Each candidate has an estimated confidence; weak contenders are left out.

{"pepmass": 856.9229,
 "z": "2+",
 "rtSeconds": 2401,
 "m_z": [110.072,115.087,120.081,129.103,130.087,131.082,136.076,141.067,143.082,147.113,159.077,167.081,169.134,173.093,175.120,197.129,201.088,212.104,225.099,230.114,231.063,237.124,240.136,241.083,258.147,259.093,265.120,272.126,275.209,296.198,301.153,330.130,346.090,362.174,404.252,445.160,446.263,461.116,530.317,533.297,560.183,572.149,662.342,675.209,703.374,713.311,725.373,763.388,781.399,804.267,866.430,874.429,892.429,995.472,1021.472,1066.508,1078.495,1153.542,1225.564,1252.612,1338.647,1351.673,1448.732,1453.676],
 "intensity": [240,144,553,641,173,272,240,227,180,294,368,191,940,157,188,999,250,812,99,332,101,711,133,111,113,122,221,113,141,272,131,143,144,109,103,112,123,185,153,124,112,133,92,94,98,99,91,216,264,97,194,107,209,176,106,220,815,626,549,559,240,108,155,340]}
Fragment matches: y1 +K at 147.113, y4 +AVE at 446.263, y7 +YQE at 866.430, y8 +E at 995.472, y9 +A at 1066.508, y10 +S at 1153.542, y11 +V at 1252.612, y12 +V at 1351.673, y13 +P at 1448.732, b2 +TY at 265.120, b3 +P at 362.174, y1-18 at 129.103, y1-17 at 130.087, y2-18 at 258.147, a2 at 237.124, int PVV at 296.198, Y immonium at 136.076
Possible identities:
1. TYPVVSAEYQEAVEK (99%)
Modifications: none
Monoisotopic mass: 1711.8305 Da
Share of listed intensity explained: 30%
Bonds covered: 9 of 14
Observed mass: 1711.831 Da

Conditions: Proteins were subjected to digestion with trypsin. Which fragmentation method? HCD.